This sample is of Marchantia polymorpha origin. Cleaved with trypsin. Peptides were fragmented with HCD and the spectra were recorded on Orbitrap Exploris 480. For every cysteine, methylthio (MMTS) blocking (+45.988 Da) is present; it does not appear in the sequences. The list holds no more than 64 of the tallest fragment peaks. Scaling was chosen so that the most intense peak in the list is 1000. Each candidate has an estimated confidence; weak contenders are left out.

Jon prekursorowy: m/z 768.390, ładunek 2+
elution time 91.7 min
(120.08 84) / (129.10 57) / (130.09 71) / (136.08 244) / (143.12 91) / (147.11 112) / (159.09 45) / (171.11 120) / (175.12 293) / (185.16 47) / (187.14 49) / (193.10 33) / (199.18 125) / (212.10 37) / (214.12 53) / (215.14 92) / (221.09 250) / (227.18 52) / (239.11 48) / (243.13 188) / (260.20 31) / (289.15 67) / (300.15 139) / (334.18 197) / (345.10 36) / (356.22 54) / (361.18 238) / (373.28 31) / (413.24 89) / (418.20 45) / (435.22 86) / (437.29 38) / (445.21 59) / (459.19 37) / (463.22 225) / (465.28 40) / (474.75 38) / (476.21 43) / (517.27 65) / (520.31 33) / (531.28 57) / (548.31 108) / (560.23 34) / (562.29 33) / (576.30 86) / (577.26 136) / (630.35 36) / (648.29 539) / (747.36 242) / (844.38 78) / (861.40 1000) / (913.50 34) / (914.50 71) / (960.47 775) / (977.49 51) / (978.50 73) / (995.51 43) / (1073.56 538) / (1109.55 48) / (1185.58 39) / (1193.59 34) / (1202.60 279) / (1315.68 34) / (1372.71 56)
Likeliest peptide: YGLELVNVATDADR, 99%
Modifications: none; Elemental formula: C66H106N18O24; Explained intensity: 79%; Measured neutral mass: 1534.765 Da; Order taken from the database: A12-D13
What each peak is:
861.40	y8
960.47	y9
648.29	y6
1073.56	y10
175.12	y1
1202.60	y11
221.09	b2
136.08	imm Y
747.36	y7
361.18	y3
463.22	b4
334.18	b3
243.13	int LE
300.15	int GLE
577.26	y5
171.11	int GL
548.31	a5
215.14	int LE-CO
143.12	int GL-CO
413.24	int GLEL
576.30	b5
435.22	a4
844.38	y8-NH3
445.21	b4-H2O
1372.71	y13
356.22	int LEL
214.12	int VN
476.21	y4
459.19	y4-NH3
1315.68	y12
560.23	y5-NH3
193.10	a2
Probably mixed in: IITHPNFNGNTLDNDIM(+15.99)LIK [z=3] - y1 147.11, b2 227.18, y2 260.20, y3 373.28, b4 465.28, y4 520.31, y8 977.49